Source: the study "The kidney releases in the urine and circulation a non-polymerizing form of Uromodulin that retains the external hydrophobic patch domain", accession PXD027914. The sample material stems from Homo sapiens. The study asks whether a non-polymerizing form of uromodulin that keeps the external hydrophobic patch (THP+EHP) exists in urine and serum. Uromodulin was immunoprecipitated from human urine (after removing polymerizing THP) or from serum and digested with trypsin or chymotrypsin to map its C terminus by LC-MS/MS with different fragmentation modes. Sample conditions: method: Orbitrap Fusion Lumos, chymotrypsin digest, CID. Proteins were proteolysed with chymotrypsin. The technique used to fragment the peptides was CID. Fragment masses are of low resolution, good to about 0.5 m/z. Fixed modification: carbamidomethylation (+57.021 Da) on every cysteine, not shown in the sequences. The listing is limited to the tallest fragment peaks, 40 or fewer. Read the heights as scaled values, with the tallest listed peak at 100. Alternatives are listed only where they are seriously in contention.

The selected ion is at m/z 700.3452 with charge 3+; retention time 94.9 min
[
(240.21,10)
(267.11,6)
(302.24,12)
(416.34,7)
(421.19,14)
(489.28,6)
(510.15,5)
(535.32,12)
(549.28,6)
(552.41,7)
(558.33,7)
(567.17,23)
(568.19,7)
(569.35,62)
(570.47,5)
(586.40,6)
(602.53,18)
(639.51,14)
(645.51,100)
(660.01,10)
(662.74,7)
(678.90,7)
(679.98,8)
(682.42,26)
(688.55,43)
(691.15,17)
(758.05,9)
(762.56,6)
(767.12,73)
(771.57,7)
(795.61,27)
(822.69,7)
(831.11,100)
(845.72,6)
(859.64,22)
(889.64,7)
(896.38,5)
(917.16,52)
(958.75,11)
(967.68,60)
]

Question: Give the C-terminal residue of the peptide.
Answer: The residue is phenylalanine (F).

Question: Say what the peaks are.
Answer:
y2: 267.11
y5: 510.15
y6: 567.17
y7: 679.98
y9: 896.38
y15(2+): 771.57
b5: 558.33
b11(2+): 602.53
b12(2+): 660.01
b14(2+): 767.12
b15(2+): 795.61
b16(2+): 831.11
b17(2+): 859.64
b18(2+): 917.16
b19(2+): 967.68
b19(3+): 645.51
y4-18: 421.19
y6-18: 549.28
b14-18(2+): 758.05
y6 iso1: 568.19

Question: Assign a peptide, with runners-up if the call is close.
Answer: HSDAFPPPRVVDTLGAGDTF
How sure: 0.99

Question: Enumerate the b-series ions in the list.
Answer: b5, b11, b12, b14, b15, b16, b17, b18 and b19.

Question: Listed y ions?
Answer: y2, y5, y6, y7, y9 and y15.

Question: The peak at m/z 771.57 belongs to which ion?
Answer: For m/z 771.57, the assignment is y15(2+): the last 15 residues (PPPRVVDTLGAGDTF), charge 2+.

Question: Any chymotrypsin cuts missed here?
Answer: 1 altogether: after L14.